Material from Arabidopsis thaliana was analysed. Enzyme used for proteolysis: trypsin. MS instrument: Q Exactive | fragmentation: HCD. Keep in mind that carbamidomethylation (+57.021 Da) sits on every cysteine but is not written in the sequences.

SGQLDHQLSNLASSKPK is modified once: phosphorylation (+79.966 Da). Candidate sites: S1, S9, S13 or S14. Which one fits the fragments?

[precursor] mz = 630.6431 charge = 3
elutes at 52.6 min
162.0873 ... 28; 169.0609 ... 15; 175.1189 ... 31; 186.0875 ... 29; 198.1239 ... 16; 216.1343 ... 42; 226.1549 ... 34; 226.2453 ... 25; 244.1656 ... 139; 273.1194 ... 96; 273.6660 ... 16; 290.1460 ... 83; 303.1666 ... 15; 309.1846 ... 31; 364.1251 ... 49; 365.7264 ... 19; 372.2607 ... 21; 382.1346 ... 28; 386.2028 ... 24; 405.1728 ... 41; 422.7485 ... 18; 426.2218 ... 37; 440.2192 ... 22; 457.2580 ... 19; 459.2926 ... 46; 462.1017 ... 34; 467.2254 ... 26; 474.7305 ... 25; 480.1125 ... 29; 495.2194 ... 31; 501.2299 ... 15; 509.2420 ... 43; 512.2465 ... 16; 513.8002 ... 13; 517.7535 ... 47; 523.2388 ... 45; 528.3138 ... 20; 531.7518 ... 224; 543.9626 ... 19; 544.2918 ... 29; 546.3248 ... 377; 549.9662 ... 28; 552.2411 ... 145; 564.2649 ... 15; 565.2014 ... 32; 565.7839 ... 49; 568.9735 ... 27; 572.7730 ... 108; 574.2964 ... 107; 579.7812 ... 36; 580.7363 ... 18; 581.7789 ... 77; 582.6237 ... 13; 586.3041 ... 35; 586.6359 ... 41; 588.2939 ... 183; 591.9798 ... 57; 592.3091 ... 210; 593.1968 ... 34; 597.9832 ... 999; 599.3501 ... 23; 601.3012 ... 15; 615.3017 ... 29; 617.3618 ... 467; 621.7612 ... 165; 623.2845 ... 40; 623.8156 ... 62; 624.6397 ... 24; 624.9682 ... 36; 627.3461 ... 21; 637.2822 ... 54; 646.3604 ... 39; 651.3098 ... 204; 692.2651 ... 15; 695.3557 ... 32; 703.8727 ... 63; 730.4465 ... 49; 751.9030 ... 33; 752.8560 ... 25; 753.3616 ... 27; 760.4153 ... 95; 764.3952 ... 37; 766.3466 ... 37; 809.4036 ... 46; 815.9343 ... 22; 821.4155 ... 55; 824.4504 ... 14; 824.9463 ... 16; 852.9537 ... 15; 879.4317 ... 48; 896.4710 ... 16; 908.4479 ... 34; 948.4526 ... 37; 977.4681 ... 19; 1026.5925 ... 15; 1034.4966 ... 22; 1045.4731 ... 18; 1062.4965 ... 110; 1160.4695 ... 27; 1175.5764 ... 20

The position is S9, as in SGQLDHQLS[Phospho]NLASSKPK. The fragment evidence, y5+ at 546.3248, y6+ at 617.3618 and b11++ at 637.2822, agrees with S9 but not with S13. The ion evidence from y5+ at 546.3248, y6+ at 617.3618 and b11++ at 637.2822 matches a modified S9 and not a modification on S14. The assignment to S9 agrees with b3+ at 273.1194, y14++ at 809.4036 and b8+ at 879.4317, while the assignment to S1 does not.

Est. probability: 0.99
Peak assignments: 244.1656 is y2+, 372.2607 is y3+, 459.2926 is y4+, 546.3248 is y5+, 273.6660 is y5++, 617.3618 is y6+, 309.1846 is y6++, 730.4465 is y7+, 365.7264 is y7++, 422.7485 is y8++, 752.8560 is y13++, 809.4036 is y14++, 582.6237 is y15+++, 273.1194 is b3+, 386.2028 is b4+, 501.2299 is b5+, 766.3466 is b7+, 879.4317 is b8+, 440.2192 is b8++, 1160.4695 is b10+, 580.7363 is b10++, 637.2822 is b11++, 226.1549 is y2-H2O+, 528.3138 is y5-H2O+, 599.3501 is y6-H2O+, 457.2580 is y9-H3PO4++, 1026.5925 is y10-H3PO4+, 513.8002 is y10-H3PO4++, 646.3604 is y12-H3PO4++, 703.8727 is y13-H3PO4++, 760.4153 is y14-H3PO4++, 824.4504 is y15-H3PO4++, 852.9537 is y16-H3PO4++, 948.4526 is b9-H3PO4+, 474.7305 is b9-H3PO4++, 1062.4965 is b10-H3PO4+, 531.7518 is b10-H3PO4++, 1175.5764 is b11-H3PO4+, 588.2939 is b11-H3PO4++, 623.8156 is b12-H3PO4++, 597.9832 is parent-H3PO4+++, 624.6397 is parent-H2O+++, 624.9682 is parent-NH3+++, 186.0875 is int GQ, 198.1239 is int SK-H2O, 216.1343 is int SK, 303.1666 is int SSK, 753.3616 is y13++ isotope, 824.9463 is y15-H3PO4++ isotope